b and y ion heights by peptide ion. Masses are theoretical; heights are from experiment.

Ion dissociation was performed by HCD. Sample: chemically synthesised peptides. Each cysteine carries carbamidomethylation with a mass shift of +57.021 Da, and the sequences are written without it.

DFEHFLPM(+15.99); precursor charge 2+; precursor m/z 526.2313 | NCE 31
mz 166.053, i 160, assignment y1
mz 263.103, i 999, assignment b2
mz 376.190, i 10, assignment y3
mz 529.204, i 180, assignment b4
mz 676.273, i 360, assignment b5
mz 789.357, i 320, assignment b6

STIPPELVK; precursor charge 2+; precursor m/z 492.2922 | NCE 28
mz 147.113, i 20, assignment y1
mz 189.087, i 100, assignment b2
mz 341.710, i 250, assignment y6^2
mz 398.252, i 40, assignment y7^2
mz 585.361, i 100, assignment y5
mz 682.413, i 999, assignment y6
mz 795.497, i 100, assignment y7

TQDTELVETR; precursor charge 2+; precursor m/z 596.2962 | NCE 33
mz 175.119, i 80, assignment y1
mz 230.114, i 290, assignment b2
mz 276.167, i 220, assignment y2
mz 345.140, i 110, assignment b3
mz 405.209, i 150, assignment y3
mz 446.188, i 20, assignment b4
mz 504.278, i 210, assignment y4
mz 617.362, i 280, assignment y5
mz 746.404, i 240, assignment y6
mz 847.452, i 370, assignment y7
mz 962.479, i 999, assignment y8
mz 1090.537, i 20, assignment y9

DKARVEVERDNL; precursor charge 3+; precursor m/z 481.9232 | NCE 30
mz 132.102, i 30, assignment y1
mz 244.129, i 60, assignment b2
mz 350.193, i 50, assignment b6^2
mz 399.727, i 20, assignment b7^2
mz 517.273, i 30, assignment y4
mz 565.302, i 70, assignment y9^2
mz 599.812, i 60, assignment b10^2
mz 600.820, i 999, assignment y10^2
mz 646.315, i 110, assignment y5
mz 656.834, i 190, assignment b11^2
mz 664.868, i 50, assignment y11^2
mz 745.384, i 60, assignment y6
mz 874.427, i 30, assignment y7

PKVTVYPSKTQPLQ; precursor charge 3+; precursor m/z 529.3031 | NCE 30
mz 147.076, i 999, assignment y1
mz 226.155, i 200, assignment b2
mz 260.160, i 80, assignment y2
mz 325.223, i 140, assignment b3
mz 344.705, i 80, assignment b6^2
mz 357.213, i 230, assignment y3
mz 393.231, i 10, assignment b7^2
mz 426.271, i 70, assignment b4
mz 449.753, i 360, assignment y8^2
mz 485.272, i 20, assignment y4
mz 525.340, i 240, assignment b5
mz 531.285, i 20, assignment y9^2
mz 551.319, i 20, assignment b10^2
mz 586.320, i 20, assignment y5
mz 615.348, i 420, assignment b11^2
mz 663.874, i 80, assignment b12^2
mz 688.403, i 390, assignment b6
mz 714.414, i 40, assignment y6
mz 720.417, i 170, assignment b13^2
mz 785.456, i 10, assignment b7
mz 801.446, i 120, assignment y7
mz 872.488, i 20, assignment b8
mz 898.499, i 420, assignment y8
mz 1061.563, i 20, assignment y9
mz 1229.689, i 10, assignment b11

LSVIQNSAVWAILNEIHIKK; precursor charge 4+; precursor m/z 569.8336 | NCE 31
mz 147.113, i 150, assignment y1
mz 201.123, i 190, assignment b2
mz 275.208, i 170, assignment y2
mz 300.192, i 120, assignment b3
mz 388.292, i 90, assignment y3
mz 413.276, i 110, assignment b4
mz 441.264, i 120, assignment y7^2
mz 455.606, i 100, assignment y11^3
mz 488.629, i 20, assignment y12^3
mz 497.806, i 390, assignment y8^2
mz 525.351, i 180, assignment y4
mz 541.334, i 100, assignment b5
mz 554.348, i 579, assignment y9^2
mz 589.866, i 869, assignment y10^2
mz 638.435, i 100, assignment y5
mz 655.377, i 100, assignment b6
mz 682.906, i 999, assignment y11^2
mz 732.440, i 350, assignment y12^2
mz 742.409, i 90, assignment b7
mz 767.477, i 100, assignment y6
mz 767.959, i 170, assignment y13^2
mz 811.475, i 60, assignment y14^2
mz 813.446, i 120, assignment b8
mz 868.496, i 70, assignment y15^2
mz 881.520, i 330, assignment y7
mz 912.515, i 70, assignment b9
mz 932.526, i 30, assignment y16^2
mz 994.604, i 350, assignment y8
mz 1107.688, i 150, assignment y9
mz 1178.726, i 130, assignment y10
mz 1364.805, i 30, assignment y11

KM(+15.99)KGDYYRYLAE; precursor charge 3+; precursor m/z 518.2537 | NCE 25
mz 148.060, i 529, assignment y1
mz 219.098, i 250, assignment y2
mz 276.138, i 20, assignment b2
mz 288.644, i 70, assignment b5^2
mz 370.176, i 30, assignment b6^2
mz 529.758, i 50, assignment b8^2
mz 576.281, i 20, assignment b5
mz 611.290, i 80, assignment b9^2
mz 639.312, i 30, assignment y10^2
mz 651.346, i 40, assignment y5
mz 667.832, i 579, assignment b10^2
mz 703.350, i 999, assignment b11^2
mz 712.829, i 50, assignment y11^2
mz 814.409, i 60, assignment y6
mz 977.473, i 50, assignment y7

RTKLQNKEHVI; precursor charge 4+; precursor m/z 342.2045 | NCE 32
mz 132.102, i 719, assignment y1
mz 231.170, i 150, assignment y2
mz 249.140, i 60, assignment y4^2
mz 250.171, i 280, assignment b4^2
mz 258.156, i 519, assignment b2
mz 314.200, i 40, assignment b5^2
mz 368.229, i 120, assignment y3
mz 370.221, i 549, assignment y9^3
mz 371.222, i 50, assignment b6^2
mz 379.216, i 979, assignment b9^3
mz 386.251, i 999, assignment b3
mz 412.239, i 100, assignment b10^3
mz 435.269, i 50, assignment b7^2
mz 490.780, i 220, assignment y8^2
mz 497.272, i 500, assignment y4
mz 499.335, i 220, assignment b4
mz 499.791, i 80, assignment b8^2
mz 554.827, i 330, assignment y9^2
mz 568.320, i 390, assignment b9^2
mz 625.367, i 40, assignment y5
mz 627.394, i 130, assignment b5
mz 739.410, i 80, assignment y6
mz 741.437, i 130, assignment b6
mz 869.532, i 60, assignment b7
mz 980.552, i 50, assignment y8
mz 998.574, i 80, assignment b8